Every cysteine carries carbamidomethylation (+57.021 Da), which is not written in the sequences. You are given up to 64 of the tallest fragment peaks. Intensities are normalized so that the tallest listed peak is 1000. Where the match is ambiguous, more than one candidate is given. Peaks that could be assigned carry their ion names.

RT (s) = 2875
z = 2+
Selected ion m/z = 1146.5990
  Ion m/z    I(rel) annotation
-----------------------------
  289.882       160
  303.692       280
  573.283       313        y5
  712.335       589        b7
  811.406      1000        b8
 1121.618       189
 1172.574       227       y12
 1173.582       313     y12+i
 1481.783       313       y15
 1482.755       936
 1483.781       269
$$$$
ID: DLFAAHGVPVLPGSVASTPEEAK
Reliability: low, 60%
Observed mass: 2291.183 Da

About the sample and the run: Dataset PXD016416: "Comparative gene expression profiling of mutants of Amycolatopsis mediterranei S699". Derived from Amycolatopsis mediterranei S699. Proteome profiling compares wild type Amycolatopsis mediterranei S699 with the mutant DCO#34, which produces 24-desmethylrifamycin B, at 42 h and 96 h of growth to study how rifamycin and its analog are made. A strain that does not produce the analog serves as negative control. Sample details: material: cells. The peptides come from proteins digested with trypsin. Analysis was carried out on Q Exactive.